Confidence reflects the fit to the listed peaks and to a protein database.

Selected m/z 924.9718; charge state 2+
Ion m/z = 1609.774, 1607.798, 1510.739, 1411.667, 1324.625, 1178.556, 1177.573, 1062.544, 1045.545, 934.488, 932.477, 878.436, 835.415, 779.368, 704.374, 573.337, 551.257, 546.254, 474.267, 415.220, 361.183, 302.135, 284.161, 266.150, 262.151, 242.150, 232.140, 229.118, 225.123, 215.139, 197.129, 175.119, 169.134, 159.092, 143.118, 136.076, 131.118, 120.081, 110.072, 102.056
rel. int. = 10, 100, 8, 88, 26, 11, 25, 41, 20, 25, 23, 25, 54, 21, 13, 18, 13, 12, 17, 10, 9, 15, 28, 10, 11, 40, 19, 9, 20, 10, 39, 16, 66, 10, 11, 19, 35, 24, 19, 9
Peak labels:
175.12	y1 +R
232.14	y2 +G
361.18	y3 +E
474.27	y4 +L
573.34	y5 +V
704.37	y6 +M
835.42	y7 +M
934.49	y8 +V
1062.54	y9 +Q
1177.57	y10 +D
1324.63	y11 +F
1411.67	y12 +S
1510.74	y13 +V
1607.80	y14 +P
242.15	b2 +LQ
225.12	b2-NH3
169.13	internal-PV-CO
197.13	internal-PV
266.15	internal-PVS-H2O
284.16	internal-PVS
546.25	internal-PVSFD
102.06	Imm-E
120.08	Imm-F
Matches:
  LQPVSFDQVMMVLEGR: high, 99%
Formula: C81H133N21O24S2; Precursor error: +0.9 ppm; Cleavages seen: 14 of 15; Protein's organism: Trypanosoma brucei; Precursor neutral mass: 1847.929 Da

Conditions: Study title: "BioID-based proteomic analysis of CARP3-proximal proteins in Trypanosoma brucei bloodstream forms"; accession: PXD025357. The biological source of the sample is Trypanosoma brucei. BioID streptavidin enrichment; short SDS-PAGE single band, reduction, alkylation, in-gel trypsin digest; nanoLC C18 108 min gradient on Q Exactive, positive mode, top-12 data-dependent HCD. Recorded for this sample: material: cells; time: bloodstream form. Proteins were proteolysed with trypsin. The data come from Q Exactive. Peaks come from MaxQuant's processed lists, in which most multiply charged fragments are given as 1+.